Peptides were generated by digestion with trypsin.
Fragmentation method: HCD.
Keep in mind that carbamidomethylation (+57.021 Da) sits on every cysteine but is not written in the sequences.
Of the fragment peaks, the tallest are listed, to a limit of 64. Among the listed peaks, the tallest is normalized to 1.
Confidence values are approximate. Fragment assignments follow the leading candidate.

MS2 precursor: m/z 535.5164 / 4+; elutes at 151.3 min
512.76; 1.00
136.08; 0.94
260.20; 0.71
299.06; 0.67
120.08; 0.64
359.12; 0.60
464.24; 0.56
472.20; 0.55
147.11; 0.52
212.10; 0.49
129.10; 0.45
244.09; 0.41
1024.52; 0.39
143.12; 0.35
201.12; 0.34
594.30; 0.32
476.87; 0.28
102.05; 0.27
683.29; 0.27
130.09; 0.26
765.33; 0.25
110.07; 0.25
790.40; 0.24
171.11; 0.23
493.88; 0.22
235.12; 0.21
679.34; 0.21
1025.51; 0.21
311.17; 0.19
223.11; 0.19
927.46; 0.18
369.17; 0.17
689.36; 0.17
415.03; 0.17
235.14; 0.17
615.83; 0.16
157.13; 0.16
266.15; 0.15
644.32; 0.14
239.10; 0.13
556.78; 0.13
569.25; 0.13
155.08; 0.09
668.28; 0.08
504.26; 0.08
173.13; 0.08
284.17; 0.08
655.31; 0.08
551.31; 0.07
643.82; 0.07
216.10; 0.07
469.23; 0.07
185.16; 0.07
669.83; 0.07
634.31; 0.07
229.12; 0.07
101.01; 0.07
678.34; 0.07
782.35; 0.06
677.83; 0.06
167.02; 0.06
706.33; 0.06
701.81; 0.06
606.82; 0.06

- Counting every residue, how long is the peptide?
  Peptide length = 19 residues.

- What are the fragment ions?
  147.11  y1
260.20  y2
790.40  y7
927.46  y8
464.24  y8^2+
1024.52  y9
512.76  y9^2+
594.30  y10^2+
643.82  y11^2+
679.34  y12^2+
244.09  b2
359.12  b3
472.20  b4
569.25  b5
683.29  b6
782.35  b7
129.10  y1-H2O
130.09  y1-NH3
504.26  y9-NH3^2+
765.33  b7-NH3
216.10  a2
143.12  internal VA-CO
171.11  internal VA
201.12  internal DI-CO
212.10  internal PN
229.12  internal DI
235.12  internal PH
311.17  internal PNV
102.05  imm E
110.07  imm H
136.08  imm Y

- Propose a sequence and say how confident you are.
  NEDIPNVAVYPHNGMIDLK, high

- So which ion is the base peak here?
  m/z 512.76 represents y9^2+, namely the last 9 residues (PHNGMIDLK), charge 2+.

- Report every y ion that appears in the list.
  y1, y2, y7, y8, y9, y10, y11 and y12.

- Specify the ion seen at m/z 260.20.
  The ion y2 accounts for m/z 260.20: the last 2 residues (LK), charge 1+.

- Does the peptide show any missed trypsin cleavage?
  There are none.